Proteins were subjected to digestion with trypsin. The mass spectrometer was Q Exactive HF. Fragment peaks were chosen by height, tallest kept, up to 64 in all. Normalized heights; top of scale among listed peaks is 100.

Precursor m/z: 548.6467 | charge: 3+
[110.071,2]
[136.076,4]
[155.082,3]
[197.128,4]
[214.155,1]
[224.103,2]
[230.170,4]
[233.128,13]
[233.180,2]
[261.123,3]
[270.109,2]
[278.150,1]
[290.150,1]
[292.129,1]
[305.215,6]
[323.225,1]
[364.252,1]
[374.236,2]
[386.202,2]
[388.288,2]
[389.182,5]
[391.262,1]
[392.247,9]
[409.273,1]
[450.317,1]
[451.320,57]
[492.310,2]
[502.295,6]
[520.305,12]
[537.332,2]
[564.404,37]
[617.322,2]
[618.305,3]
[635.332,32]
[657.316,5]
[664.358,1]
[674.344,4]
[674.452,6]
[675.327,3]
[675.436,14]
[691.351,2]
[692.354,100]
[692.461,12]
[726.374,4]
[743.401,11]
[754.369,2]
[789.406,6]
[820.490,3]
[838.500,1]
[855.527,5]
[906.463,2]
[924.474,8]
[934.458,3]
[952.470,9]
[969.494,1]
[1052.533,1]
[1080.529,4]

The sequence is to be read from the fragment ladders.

Precursor neutral mass is 1642.918 Da (m/z 548.6467, charge state 3+).

y ladder as read from the C-terminus, with water plus a proton (19.018) as the base:
y1 451.320: +432.302 = K(+304.21)
y2 564.404: +113.084 = L/I
y3 692.461: +128.057 = Q
y4 855.527: +163.066 = Y
Final y -> MH+: 788.40 = an unresolved gap

Start at 1.007 (a proton) and follow the b series from the N-terminus:
b1 392.247: +391.240 = S with the terminal +304.21
b2 520.305: +128.058 = Q
b3 635.332: +115.027 = D
b4 692.354: +57.022 = G
b5 789.406: +97.052 = P
b6 952.470: +163.064 = Y
b7 1080.529: +128.059 = Q
What remains between the final b ion and the whole peptide (MH+, less water)? 545.39 = a gap that could be K(+304.21) + L/I

Match = [TMTpro]-SQDGPYQIK[TMTpro], mass (calc.) = 1642.918 Da. The masses do not tell L from I, so that choice is not read from the ladders.

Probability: 0.99
Peak labels: 136.076 imm(Y); 155.082 int GP; 233.128 int PY-CO; 261.123 int PY; 270.109 int DGP; 292.129 int YQ; 305.215 intact tag; 364.252 a1; 389.182 int PYQ; 392.247 b1; 451.320 y1; 492.310 a2; 502.295 b2-H2O; 520.305 b2; 564.404 y2; 617.322 b3-H2O; 618.305 b3-NH3; 635.332 b3; 664.358 a4; 674.344 b4-H2O; 674.452 y3-H2O; 675.327 b4-NH3; 675.436 y3-NH3; 692.354 b4; 692.461 y3; 789.406 b5; 838.500 y4-NH3; 855.527 y4; 924.474 a6; 934.458 b6-H2O; 952.470 b6; 1052.533 a7; 1080.529 b7